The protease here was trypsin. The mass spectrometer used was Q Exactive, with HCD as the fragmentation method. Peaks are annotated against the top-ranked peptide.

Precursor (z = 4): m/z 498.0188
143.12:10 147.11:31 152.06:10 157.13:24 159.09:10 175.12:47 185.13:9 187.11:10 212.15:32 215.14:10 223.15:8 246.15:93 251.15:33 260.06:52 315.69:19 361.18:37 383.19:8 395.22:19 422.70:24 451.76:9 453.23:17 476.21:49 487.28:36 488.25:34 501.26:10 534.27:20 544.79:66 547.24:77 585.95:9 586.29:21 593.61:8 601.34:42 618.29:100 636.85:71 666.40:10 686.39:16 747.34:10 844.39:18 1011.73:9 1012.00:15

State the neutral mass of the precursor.
The neutral mass is 1988.046 Da, from (m/z − 1.00728) × 4.

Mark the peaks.
618.29 = y6; 246.15 = y2; 547.24 = y5; 636.85 = b12 2+; 544.79 = b10 2+; 476.21 = y4; 175.12 = y1; 601.34 = b11 2+; 361.18 = y3; 488.25 = b9 2+; 157.13 = a2; 686.39 = b13 2+; 185.13 = b2

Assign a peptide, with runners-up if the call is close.
1) LADPVAHRDLIAVAADDAR (99%)